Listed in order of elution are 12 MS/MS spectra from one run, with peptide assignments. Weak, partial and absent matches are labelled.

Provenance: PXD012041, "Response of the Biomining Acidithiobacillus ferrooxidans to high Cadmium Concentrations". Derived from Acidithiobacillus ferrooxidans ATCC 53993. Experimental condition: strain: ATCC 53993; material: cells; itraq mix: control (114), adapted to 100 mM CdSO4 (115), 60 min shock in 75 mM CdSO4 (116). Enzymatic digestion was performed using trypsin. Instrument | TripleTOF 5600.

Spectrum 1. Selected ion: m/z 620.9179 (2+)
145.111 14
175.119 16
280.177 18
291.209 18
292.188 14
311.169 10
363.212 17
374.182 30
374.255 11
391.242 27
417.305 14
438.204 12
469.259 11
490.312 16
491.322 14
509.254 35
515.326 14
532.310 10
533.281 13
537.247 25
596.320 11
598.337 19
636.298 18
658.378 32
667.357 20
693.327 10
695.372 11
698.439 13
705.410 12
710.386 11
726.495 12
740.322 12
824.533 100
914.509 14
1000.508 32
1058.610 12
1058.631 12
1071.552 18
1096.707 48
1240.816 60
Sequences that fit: {"(itraq4)-K(itraq4)PVIIINR": "90%"}
Assigned peaks:
145.111 14 intact tag
175.119 16 y1
280.177 18 none
291.209 18 none
292.188 14 none
311.169 10 none
363.212 17 none
374.182 30 none
374.255 11 none
391.242 27 none
417.305 14 b1
438.204 12 none
469.259 11 none
490.312 16 none
491.322 14 none
509.254 35 none
515.326 14 y4
532.310 10 none
533.281 13 none
537.247 25 none
596.320 11 none
598.337 19 none
636.298 18 none
658.378 32 none
667.357 20 none
693.327 10 none
695.372 11 none
698.439 13 none
705.410 12 none
710.386 11 none
726.495 12 none
740.322 12 none
824.533 100 y7
914.509 14 none
1000.508 32 none
1058.610 12 none
1058.631 12 none
1071.552 18 none
1096.707 48 none
1240.816 60 none

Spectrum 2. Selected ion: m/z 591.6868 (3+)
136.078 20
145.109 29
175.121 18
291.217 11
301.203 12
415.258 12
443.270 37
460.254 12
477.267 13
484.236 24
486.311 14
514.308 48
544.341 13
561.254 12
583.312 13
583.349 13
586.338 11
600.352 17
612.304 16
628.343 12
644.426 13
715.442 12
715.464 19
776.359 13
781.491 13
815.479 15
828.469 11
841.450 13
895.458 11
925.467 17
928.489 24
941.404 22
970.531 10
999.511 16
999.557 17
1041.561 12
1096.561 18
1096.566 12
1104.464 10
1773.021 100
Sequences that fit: {"(itraq4)-IK(itraq4)NALGERVETVR": "90%"}
Assigned peaks:
136.078 20 none
145.109 29 intact tag
175.121 18 y1
291.217 11 none
301.203 12 none
415.258 12 none
443.270 37 none
460.254 12 none
477.267 13 none
484.236 24 none
486.311 14 none
514.308 48 none
544.341 13 none
561.254 12 none
583.312 13 none
583.349 13 none
586.338 11 none
600.352 17 none
612.304 16 none
628.343 12 none
644.426 13 b3
715.442 12 none
715.464 19 b4
776.359 13 none
781.491 13 none
815.479 15 none
828.469 11 none
841.450 13 none
895.458 11 none
925.467 17 none
928.489 24 y8-NH3
941.404 22 none
970.531 10 none
999.511 16 none
999.557 17 none
1041.561 12 y9-NH3
1096.561 18 none
1096.566 12 none
1104.464 10 none
1773.021 100 none

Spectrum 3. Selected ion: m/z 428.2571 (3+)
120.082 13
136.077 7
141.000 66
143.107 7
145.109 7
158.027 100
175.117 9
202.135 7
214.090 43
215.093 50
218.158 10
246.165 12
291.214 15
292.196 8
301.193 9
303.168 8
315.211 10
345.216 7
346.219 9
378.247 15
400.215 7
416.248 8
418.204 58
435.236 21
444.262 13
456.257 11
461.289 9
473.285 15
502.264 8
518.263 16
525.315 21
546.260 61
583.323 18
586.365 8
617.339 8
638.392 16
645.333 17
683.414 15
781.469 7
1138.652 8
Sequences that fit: {"(itraq4)-GLERPLQGLR": "90%"}
Assigned peaks:
120.082 13 none
136.077 7 none
141.000 66 none
143.107 7 none
145.109 7 intact tag
158.027 100 none
175.117 9 y1
202.135 7 none
214.090 43 none
215.093 50 none
218.158 10 none
246.165 12 none
291.214 15 none
292.196 8 none
301.193 9 none
303.168 8 none
315.211 10 b2
345.216 7 y3
346.219 9 none
378.247 15 none
400.215 7 none
416.248 8 none
418.204 58 none
435.236 21 none
444.262 13 b3
456.257 11 y4-NH3
461.289 9 none
473.285 15 y4
502.264 8 none
518.263 16 none
525.315 21 none
546.260 61 none
583.323 18 b4-NH3
586.365 8 y5
617.339 8 none
638.392 16 none
645.333 17 none
683.414 15 y6
781.469 7 none
1138.652 8 none

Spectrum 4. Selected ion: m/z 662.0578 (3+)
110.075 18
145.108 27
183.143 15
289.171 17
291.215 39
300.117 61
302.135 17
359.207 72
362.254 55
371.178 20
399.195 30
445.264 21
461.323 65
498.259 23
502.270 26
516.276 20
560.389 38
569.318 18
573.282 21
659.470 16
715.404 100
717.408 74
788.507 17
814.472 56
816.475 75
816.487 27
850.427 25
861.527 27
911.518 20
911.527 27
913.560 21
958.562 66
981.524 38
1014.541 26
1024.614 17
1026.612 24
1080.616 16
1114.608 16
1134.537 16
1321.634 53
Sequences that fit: {"(itraq4)-AK(itraq4)GGDVPLPSDVVVAK(itraq4)": "99%"}
Assigned peaks:
110.075 18 none
145.108 27 intact tag
183.143 15 none
289.171 17 none
291.215 39 y1
300.117 61 internal-PSD
302.135 17 internal-SDV
359.207 72 b5++
362.254 55 y2
371.178 20 none
399.195 30 none
445.264 21 none
461.323 65 y3
498.259 23 internal-PSDVV
502.270 26 none
516.276 20 none
560.389 38 y4
569.318 18 none
573.282 21 none
659.470 16 y5
715.404 100 none
717.408 74 b5
788.507 17 none
814.472 56 none
816.475 75 none
816.487 27 b6
850.427 25 none
861.527 27 y7
911.518 20 none
911.527 27 none
913.560 21 none
958.562 66 y8
981.524 38 none
1014.541 26 none
1024.614 17 none
1026.612 24 b8
1080.616 16 none
1114.608 16 none
1134.537 16 none
1321.634 53 none

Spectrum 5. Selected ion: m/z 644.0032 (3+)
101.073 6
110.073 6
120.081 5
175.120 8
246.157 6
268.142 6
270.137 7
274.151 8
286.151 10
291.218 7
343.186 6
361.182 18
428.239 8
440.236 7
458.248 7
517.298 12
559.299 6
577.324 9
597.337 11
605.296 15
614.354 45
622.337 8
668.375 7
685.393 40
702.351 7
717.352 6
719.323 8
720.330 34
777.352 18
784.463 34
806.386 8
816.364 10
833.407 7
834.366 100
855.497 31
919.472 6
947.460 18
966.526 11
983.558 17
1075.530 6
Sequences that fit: {"(itraq4)-ESPFDGGIQAVAPTIQR": "99%"}
Assigned peaks:
101.073 6 none
110.073 6 none
120.081 5 Imm-F
175.120 8 y1
246.157 6 a1
268.142 6 none
270.137 7 none
274.151 8 b1
286.151 10 y2-NH3
291.218 7 none
343.186 6 none
361.182 18 b2
428.239 8 none
440.236 7 none
458.248 7 none
517.298 12 none
559.299 6 none
577.324 9 none
597.337 11 y5-NH3
605.296 15 b4
614.354 45 y5
622.337 8 none
668.375 7 y6-NH3
685.393 40 y6
702.351 7 none
717.352 6 none
719.323 8 none
720.330 34 b5
777.352 18 b6
784.463 34 y7
806.386 8 none
816.364 10 b7-H2O
833.407 7 none
834.366 100 b7
855.497 31 y8
919.472 6 none
947.460 18 b8
966.526 11 y9-NH3
983.558 17 y9
1075.530 6 b9

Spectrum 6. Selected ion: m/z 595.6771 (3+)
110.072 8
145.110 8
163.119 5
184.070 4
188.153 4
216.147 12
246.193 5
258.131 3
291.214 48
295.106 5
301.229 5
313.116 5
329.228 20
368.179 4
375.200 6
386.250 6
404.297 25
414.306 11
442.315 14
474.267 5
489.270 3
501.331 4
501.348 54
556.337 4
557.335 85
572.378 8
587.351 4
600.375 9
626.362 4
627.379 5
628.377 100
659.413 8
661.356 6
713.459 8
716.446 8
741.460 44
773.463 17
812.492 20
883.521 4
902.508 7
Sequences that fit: {"(itraq4)-ALLDALAAEGGSAPLK(itraq4)": "99%"}
Assigned peaks:
110.072 8 none
145.110 8 intact tag
163.119 5 none
184.070 4 none
188.153 4 a1
216.147 12 b1
246.193 5 none
258.131 3 none
291.214 48 y1
295.106 5 none
301.229 5 none
313.116 5 none
329.228 20 b2
368.179 4 none
375.200 6 none
386.250 6 none
404.297 25 y2
414.306 11 none
442.315 14 b3
474.267 5 none
489.270 3 none
501.331 4 none
501.348 54 y3
556.337 4 none
557.335 85 b4
572.378 8 y4
587.351 4 none
600.375 9 none
626.362 4 none
627.379 5 none
628.377 100 b5
659.413 8 y5
661.356 6 none
713.459 8 a6
716.446 8 y6
741.460 44 b6
773.463 17 y7
812.492 20 b7
883.521 4 b8
902.508 7 y8

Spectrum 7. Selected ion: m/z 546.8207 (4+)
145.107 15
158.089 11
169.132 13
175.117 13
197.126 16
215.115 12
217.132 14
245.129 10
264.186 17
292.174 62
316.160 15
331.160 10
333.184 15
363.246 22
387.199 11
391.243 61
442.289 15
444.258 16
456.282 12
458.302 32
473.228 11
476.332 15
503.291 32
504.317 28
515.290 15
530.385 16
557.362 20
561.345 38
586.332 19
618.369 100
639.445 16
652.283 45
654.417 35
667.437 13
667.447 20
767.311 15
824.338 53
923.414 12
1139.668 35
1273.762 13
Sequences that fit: {"(itraq4)-LK(itraq4)HPFLDYEVPVILGR": "90%"}
Assigned peaks:
145.107 15 intact tag
158.089 11 y1-NH3
169.132 13 none
175.117 13 y1
197.126 16 none
215.115 12 y2-NH3
217.132 14 none
245.129 10 none
264.186 17 none
292.174 62 none
316.160 15 none
331.160 10 none
333.184 15 none
363.246 22 none
387.199 11 none
391.243 61 none
442.289 15 none
444.258 16 none
456.282 12 b5++
458.302 32 y4
473.228 11 none
476.332 15 none
503.291 32 none
504.317 28 b6-NH3++
515.290 15 none
530.385 16 b2
557.362 20 none
561.345 38 none
586.332 19 none
618.369 100 none
639.445 16 a3
652.283 45 none
654.417 35 y6
667.437 13 none
667.447 20 b3
767.311 15 none
824.338 53 none
923.414 12 none
1139.668 35 b7
1273.762 13 none

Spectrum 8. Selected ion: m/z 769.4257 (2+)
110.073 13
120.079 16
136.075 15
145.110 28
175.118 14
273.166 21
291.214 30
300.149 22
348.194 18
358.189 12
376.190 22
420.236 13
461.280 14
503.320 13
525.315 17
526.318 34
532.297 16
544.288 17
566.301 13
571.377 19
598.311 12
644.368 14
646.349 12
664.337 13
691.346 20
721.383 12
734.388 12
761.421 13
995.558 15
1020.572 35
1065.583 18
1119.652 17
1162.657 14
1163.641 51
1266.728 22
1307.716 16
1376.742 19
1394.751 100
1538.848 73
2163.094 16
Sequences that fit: {"(itraq4)-SGSPAFFEALVIR": "90%"}
Assigned peaks:
110.073 13 none
120.079 16 Imm-F
136.075 15 none
145.110 28 intact tag
175.118 14 y1
273.166 21 none
291.214 30 none
300.149 22 none
348.194 18 a3
358.189 12 b3-H2O
376.190 22 b3
420.236 13 none
461.280 14 none
503.320 13 none
525.315 17 none
526.318 34 none
532.297 16 none
544.288 17 b5
566.301 13 none
571.377 19 none
598.311 12 none
644.368 14 none
646.349 12 none
664.337 13 none
691.346 20 b6
721.383 12 none
734.388 12 none
761.421 13 none
995.558 15 none
1020.572 35 none
1065.583 18 y9
1119.652 17 none
1162.657 14 y10
1163.641 51 none
1266.728 22 none
1307.716 16 none
1376.742 19 none
1394.751 100 none
1538.848 73 none
2163.094 16 none

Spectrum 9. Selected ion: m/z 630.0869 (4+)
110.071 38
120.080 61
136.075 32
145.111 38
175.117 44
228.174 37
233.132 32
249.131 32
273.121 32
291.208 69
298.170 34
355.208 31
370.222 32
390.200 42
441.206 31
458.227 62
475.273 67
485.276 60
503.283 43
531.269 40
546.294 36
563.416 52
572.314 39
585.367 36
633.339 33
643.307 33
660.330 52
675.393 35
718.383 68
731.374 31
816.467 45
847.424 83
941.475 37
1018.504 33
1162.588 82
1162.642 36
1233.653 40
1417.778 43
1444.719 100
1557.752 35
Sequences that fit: {"(itraq4)-MNLGQSK(itraq4)DAPNLLEFLPADR": "90%"}
Assigned peaks:
110.071 38 none
120.080 61 Imm-F
136.075 32 none
145.111 38 none
175.117 44 y1
228.174 37 none
233.132 32 none
249.131 32 none
273.121 32 y2-NH3
291.208 69 none
298.170 34 none
355.208 31 none
370.222 32 none
390.200 42 b2
441.206 31 y4-NH3
458.227 62 y4
475.273 67 a3
485.276 60 b3-H2O
503.283 43 b3
531.269 40 none
546.294 36 internal-SK(itraq4)DA
563.416 52 none
572.314 39 none
585.367 36 none
633.339 33 none
643.307 33 none
660.330 52 none
675.393 35 none
718.383 68 y6
731.374 31 none
816.467 45 none
847.424 83 y7
941.475 37 none
1018.504 33 none
1162.588 82 b8
1162.642 36 none
1233.653 40 b9
1417.778 43 none
1444.719 100 b11
1557.752 35 none

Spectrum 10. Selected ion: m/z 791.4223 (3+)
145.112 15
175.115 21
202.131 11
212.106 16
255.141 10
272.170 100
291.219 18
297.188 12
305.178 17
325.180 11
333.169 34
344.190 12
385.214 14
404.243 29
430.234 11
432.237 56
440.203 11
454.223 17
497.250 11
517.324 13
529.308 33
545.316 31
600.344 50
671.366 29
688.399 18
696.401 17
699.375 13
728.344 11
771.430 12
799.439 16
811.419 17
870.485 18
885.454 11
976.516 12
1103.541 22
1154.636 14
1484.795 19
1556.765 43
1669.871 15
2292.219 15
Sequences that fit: {"(itraq4)-GMVLPENLPVFYPDLRDPR": "90%"}
Assigned peaks:
145.112 15 none
175.115 21 y1
202.131 11 b1
212.106 16 none
255.141 10 y2-NH3
272.170 100 y2
291.219 18 none
297.188 12 none
305.178 17 a2
325.180 11 none
333.169 34 b2
344.190 12 none
385.214 14 internal-DLR
404.243 29 a3
430.234 11 none
432.237 56 b3
440.203 11 none
454.223 17 internal-LPEN
497.250 11 none
517.324 13 a4
529.308 33 none
545.316 31 b4
600.344 50 none
671.366 29 none
688.399 18 none
696.401 17 none
699.375 13 none
728.344 11 none
771.430 12 none
799.439 16 none
811.419 17 none
870.485 18 none
885.454 11 b7
976.516 12 none
1103.541 22 none
1154.636 14 none
1484.795 19 none
1556.765 43 none
1669.871 15 none
2292.219 15 none

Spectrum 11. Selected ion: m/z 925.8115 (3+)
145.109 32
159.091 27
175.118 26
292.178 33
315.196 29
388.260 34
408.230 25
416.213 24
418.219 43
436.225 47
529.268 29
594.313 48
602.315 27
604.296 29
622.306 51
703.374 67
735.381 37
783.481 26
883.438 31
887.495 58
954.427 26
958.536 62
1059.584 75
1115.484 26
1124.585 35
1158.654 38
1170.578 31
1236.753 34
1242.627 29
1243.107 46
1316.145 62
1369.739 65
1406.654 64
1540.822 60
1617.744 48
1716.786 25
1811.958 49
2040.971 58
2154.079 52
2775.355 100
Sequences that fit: {"(itraq4)-FGSWIGGDRDGNPNVTAAITGWALR": "99%"}
Assigned peaks:
145.109 32 intact tag
159.091 27 Imm-W
175.118 26 y1
292.178 33 b1
315.196 29 none
388.260 34 none
408.230 25 a3
416.213 24 none
418.219 43 b3-H2O
436.225 47 b3
529.268 29 none
594.313 48 a4
602.315 27 none
604.296 29 b4-H2O
622.306 51 b4
703.374 67 y6
735.381 37 b5
783.481 26 none
883.438 31 none
887.495 58 y8
954.427 26 none
958.536 62 y9
1059.584 75 y10
1115.484 26 none
1124.585 35 none
1158.654 38 y11
1170.578 31 y22++
1236.753 34 none
1242.627 29 y24++
1243.107 46 none
1316.145 62 none
1369.739 65 y13
1406.654 64 b12
1540.822 60 y15
1617.744 48 b14
1716.786 25 b15
1811.958 49 y17
2040.971 58 y20
2154.079 52 y21
2775.355 100 none

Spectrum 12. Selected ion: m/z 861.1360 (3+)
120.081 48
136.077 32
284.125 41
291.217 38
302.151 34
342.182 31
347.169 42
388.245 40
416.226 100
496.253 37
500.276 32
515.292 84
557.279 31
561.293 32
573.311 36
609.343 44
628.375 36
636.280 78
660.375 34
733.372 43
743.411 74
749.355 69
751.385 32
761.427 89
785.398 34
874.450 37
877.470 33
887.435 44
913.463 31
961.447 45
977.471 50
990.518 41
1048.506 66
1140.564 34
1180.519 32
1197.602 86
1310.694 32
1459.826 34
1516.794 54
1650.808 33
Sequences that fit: {"(itraq4)-SDLLSAEVYLEK(itraq4)AELAVESAR": "70%", "(itraq4)-LGEAFIRFMTSK(itraq4)AGQAM(ox)FK(itraq4)": "10%"}
Assigned peaks under the best match:
120.081 48 none
136.077 32 Imm-Y
284.125 41 none
291.217 38 none
302.151 34 none
342.182 31 none
347.169 42 b2
388.245 40 none
416.226 100 none
496.253 37 none
500.276 32 none
515.292 84 none
557.279 31 none
561.293 32 y5
573.311 36 none
609.343 44 y10++
628.375 36 none
636.280 78 none
660.375 34 b5
733.372 43 none
743.411 74 none
749.355 69 none
751.385 32 none
761.427 89 none
785.398 34 none
874.450 37 y8
877.470 33 none
887.435 44 none
913.463 31 none
961.447 45 none
977.471 50 none
990.518 41 none
1048.506 66 none
1140.564 34 none
1180.519 32 none
1197.602 86 none
1310.694 32 none
1459.826 34 y12
1516.794 54 none
1650.808 33 none